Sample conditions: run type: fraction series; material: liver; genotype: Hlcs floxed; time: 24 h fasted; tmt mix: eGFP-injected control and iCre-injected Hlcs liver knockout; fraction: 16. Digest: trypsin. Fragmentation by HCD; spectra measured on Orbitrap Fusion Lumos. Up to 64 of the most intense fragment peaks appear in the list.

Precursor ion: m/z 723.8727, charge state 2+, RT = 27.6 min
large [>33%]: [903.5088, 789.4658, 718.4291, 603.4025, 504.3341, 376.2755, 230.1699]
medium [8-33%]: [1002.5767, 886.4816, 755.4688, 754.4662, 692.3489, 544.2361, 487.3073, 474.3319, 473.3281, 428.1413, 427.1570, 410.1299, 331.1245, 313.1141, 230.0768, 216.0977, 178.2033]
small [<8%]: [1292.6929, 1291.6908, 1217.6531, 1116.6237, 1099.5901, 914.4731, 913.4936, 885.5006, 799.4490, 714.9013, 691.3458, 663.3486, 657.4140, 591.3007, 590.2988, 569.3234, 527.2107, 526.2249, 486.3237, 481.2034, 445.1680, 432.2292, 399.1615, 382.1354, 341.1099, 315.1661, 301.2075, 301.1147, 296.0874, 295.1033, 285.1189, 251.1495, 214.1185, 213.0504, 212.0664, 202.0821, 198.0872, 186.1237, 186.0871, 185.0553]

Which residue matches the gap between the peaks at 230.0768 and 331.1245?
The peaks are 101.0477 apart, matching threonine (T) with residue mass 101.0477.

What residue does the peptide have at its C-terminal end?
Lysine (K).

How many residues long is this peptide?
A total of 11 residues.

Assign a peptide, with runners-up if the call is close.
DNTNVNADVQK(+229.16)
P(correct): 0.99

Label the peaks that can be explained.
{"376.2755": "y_1", "504.3341": "y_2", "603.4025": "y_3", "718.4291": "y_4", "789.4658": "y_5", "903.5088": "y_6", "1002.5767": "y_7", "1116.6237": "y_8", "230.0768": "b_2", "331.1245": "b_3", "445.1680": "b_4", "544.2361": "b_5", "486.3237": "y_2-H2O", "487.3073": "y_2-NH3", "885.5006": "y_6-H2O", "886.4816": "y_6-NH3", "1099.5901": "y_8-NH3", "212.0664": "b_2-H2O", "213.0504": "b_2-NH3", "313.1141": "b_3-H2O", "427.1570": "b_4-H2O", "428.1413": "b_4-NH3", "526.2249": "b_5-H2O", "527.2107": "b_5-NH3", "202.0821": "a_2", "186.0871": "internal-NA", "186.1237": "internal-NV-CO", "198.0872": "internal-NT-H2O", "214.1185": "internal-NV", "216.0977": "internal-NT", "301.1147": "internal-NAD", "315.1661": "internal-TNV", "230.1699": "whole tag"}

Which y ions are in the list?
y1, y2, y3, y4, y5, y6, y7 and y8.

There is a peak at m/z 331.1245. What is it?
Peak at m/z 331.1245, assigned b_3: the first 3 residues (DNT), charge 1+.